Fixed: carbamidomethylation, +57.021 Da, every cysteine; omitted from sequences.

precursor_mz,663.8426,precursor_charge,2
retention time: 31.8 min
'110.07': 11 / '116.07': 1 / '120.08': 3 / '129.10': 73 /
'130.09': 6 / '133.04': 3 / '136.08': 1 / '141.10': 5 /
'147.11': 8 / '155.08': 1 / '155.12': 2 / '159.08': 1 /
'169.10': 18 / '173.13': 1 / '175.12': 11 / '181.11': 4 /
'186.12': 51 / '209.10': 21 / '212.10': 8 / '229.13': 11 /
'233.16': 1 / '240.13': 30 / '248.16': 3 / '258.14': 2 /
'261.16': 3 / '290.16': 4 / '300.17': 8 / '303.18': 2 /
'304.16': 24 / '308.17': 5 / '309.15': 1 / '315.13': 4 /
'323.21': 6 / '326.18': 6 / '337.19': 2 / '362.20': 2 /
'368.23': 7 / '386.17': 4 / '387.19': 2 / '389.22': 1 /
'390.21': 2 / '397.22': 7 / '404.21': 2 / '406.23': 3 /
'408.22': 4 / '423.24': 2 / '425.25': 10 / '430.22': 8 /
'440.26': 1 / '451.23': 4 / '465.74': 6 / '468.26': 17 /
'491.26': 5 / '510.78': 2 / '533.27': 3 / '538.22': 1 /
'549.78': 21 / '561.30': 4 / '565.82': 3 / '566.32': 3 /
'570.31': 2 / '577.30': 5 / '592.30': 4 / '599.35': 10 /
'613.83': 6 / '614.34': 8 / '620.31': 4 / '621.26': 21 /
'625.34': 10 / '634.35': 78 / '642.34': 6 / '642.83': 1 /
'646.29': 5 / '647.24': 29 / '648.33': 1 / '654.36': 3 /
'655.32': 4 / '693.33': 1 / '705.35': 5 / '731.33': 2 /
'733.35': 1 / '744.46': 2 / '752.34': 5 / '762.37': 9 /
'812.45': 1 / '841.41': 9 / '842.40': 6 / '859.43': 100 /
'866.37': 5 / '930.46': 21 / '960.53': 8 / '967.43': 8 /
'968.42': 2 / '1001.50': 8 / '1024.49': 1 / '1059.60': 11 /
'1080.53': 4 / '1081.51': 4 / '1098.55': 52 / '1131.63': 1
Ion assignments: {"y1 +K": 147.11, "y2 +T": 248.16, "y4 +TG": 406.23, "y6 +GN": 577.30, "y7 +A": 648.33, "y8 +G": 705.35, "y9 +G": 762.37, "y10 +P": 859.43, "y10++": 430.22, "y11 +A": 930.46, "y11++": 465.74, "y12 +A": 1001.50, "y13 +P": 1098.55, "y13++": 549.78, "y14++ +K": 613.83, "b2 +(carb)-GK": 229.13, "b3 +P": 326.18, "b4 +A": 397.22, "b5 +A": 468.26, "b10++": 404.21, "y1-H2O": 129.10, "y1-NH3": 130.09, "y10-H2O": 841.41, "y10-NH3": 842.40, "b2-NH3": 212.10, "b3-H2O": 308.17, "b3-NH3": 309.15, "b5-NH3": 451.23, "a5": 440.26, "prec-NH3++": 655.32, "internal PAA": 240.13, "internal PAAP": 337.19, "internal KPAA": 368.23}
Proposed sequence: (carb)-GKPAAPGGAGNTGTK 99%
Elemental formula: C54H91N19O20
Error: +1.4 ppm
Cleavages seen: 13 of 14
Neutral mass: 1325.671 Da

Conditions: Sample organism: Homo sapiens. Recorded for this sample: material: cell line; strain: KURAMOCHI. Digest: trypsin. The method of fragmentation was HCD.